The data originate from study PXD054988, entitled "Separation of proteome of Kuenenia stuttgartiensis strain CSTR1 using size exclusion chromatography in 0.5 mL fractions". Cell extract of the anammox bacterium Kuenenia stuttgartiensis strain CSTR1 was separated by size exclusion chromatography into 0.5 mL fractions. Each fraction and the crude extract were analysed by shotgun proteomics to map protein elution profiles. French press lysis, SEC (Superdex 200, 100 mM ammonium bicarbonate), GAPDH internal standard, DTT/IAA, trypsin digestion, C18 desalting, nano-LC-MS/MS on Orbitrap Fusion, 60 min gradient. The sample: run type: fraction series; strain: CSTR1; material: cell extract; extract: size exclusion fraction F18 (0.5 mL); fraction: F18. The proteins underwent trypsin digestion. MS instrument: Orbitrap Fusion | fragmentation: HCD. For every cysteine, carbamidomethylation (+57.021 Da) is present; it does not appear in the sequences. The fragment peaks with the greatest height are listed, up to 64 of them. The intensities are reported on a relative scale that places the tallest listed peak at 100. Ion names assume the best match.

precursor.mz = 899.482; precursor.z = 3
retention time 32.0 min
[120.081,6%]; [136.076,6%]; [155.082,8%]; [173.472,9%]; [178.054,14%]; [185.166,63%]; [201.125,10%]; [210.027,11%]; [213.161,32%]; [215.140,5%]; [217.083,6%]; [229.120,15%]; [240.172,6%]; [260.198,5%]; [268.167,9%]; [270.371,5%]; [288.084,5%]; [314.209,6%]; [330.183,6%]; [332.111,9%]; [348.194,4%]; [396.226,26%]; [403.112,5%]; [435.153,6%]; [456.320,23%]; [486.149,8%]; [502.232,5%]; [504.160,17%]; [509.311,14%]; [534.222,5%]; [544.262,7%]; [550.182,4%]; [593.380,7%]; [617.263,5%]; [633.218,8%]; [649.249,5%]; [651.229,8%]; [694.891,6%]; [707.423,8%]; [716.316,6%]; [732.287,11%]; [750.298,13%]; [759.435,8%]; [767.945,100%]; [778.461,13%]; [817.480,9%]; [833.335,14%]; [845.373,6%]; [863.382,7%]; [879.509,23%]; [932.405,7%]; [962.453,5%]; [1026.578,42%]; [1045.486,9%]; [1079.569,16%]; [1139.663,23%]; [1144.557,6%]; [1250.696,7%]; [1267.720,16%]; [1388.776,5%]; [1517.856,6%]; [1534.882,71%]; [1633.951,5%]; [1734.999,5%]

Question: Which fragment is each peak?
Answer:
260.198,y2 +IK
456.320,y4 +PV
593.380,y5 +H
707.423,y6 +N
778.461,y7 +A
879.509,y8 +T
1026.578,y9 +F
1139.663,y10 +I
1267.720,y11 +Q
1534.882,y14 +PGI
767.945,y14^2
1633.951,y15 +V
817.480,y15^2
1734.999,y16 +T
213.161,b2 +VI
314.209,b3 +T
544.262,b5 +DD
716.316,b7 +GD
863.382,b8 +F
962.453,b9 +V
1250.696,y11-17
1517.856,y14-17
759.435,y14-17^2
845.373,b8-18
1045.486,b10-18
1144.557,b11-18
185.166,a2
155.082,internal PG
201.125,internal VT
215.140,internal IT
217.083,internal TD
268.167,internal PGI
288.084,internal DDG
330.183,internal FVT-18
332.111,internal TDD
348.194,internal FVT
396.226,internal PGIQ
403.112,internal DDGD
435.153,internal DGDF
509.311,internal PGIQI
120.081,immonium F

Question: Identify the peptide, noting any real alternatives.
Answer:
1) VITDDGDFVTVPGIQIFTANHPVIK (confidence 99%)

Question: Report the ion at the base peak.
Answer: The annotation at m/z 767.945 is y14^2, which stands for the last 14 residues (PGIQIFTANHPVIK), charge 2+.

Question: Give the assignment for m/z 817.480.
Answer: The peak at m/z 817.480 is y15^2: the last 15 residues (VPGIQIFTANHPVIK), charge 2+.